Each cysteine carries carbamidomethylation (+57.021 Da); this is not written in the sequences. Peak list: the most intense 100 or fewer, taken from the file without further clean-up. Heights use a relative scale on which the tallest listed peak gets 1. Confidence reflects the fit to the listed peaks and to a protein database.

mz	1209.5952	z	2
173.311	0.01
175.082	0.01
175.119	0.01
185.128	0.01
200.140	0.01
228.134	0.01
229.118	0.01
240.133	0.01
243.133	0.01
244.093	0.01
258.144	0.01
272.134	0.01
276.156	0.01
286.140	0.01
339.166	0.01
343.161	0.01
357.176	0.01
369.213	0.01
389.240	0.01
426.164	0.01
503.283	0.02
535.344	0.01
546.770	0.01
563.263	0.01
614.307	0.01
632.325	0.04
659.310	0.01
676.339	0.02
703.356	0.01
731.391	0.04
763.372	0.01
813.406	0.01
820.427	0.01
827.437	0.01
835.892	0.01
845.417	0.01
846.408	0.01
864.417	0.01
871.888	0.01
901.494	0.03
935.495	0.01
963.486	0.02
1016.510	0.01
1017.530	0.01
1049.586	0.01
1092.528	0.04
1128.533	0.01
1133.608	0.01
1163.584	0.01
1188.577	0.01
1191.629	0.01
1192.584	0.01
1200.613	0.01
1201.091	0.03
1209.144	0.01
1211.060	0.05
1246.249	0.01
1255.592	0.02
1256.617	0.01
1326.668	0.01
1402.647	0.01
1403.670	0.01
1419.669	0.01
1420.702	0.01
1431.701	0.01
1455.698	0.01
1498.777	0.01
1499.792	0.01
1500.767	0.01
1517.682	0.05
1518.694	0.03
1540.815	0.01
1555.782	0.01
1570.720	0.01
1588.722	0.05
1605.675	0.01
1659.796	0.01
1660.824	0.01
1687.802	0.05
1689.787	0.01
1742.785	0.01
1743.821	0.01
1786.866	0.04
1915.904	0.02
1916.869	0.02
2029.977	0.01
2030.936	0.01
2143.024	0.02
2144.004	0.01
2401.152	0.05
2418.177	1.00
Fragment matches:
y2-H2O+: 258.144
b2+: 272.134
y2+: 276.156
internal DAV: 286.140
internal ENL-H2O: 339.166
internal VEN: 343.161
internal ENL: 357.176
y3+: 389.240
internal YFD: 426.164
y4+: 503.283
y5-H2O+: 614.307
y5+: 632.325
b5-NH3+: 659.310
b5+: 676.339
y6+: 731.391
b6+: 763.372
b14-NH3++: 835.892
b7-H2O+: 846.408
b7+: 864.417
y8+: 901.494
a8+: 935.495
b8+: 963.486
b9+: 1092.528
y10+: 1163.584
precursor-NH3++: 1201.091
b10+: 1255.592
b11+: 1402.647
y12+: 1455.698
b12+: 1517.682
b12+ 13C: 1518.694
b13-H2O+: 1570.720
b13+: 1588.722
a14+: 1659.796
b14+: 1687.802
b15+: 1786.866
b16+: 1915.904
b18+: 2143.024
precursor+: 2418.177
Interpretation: RDQYLSTVEYFDAVVENLEK [99%]
Elemental formula: C108H164N26O37
Theoretical neutral mass: 2417.1751 Da
Precursor mass error: +0.3 ppm
Matched intensity: 84%
Backbone bonds with an ion: 15 of 19
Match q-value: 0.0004
From protein: Isocitrate dehydrogenase [NADP] (NEMVEDRAFT_v1g205753, A7S2F7)
Taxon: Nematostella vectensis
Neutral mass: 2417.176 Da
Order taken from the database: R1-D2, Q3-L5, E19-K20

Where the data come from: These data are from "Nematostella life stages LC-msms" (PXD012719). Taxon: Nematostella vectensis. The protease here was trypsin. Measurements were performed with Q Exactive as the instrument. These are deconvoluted peaks, so an ion of higher charge, the precursor included, can appear at its 1+ m/z.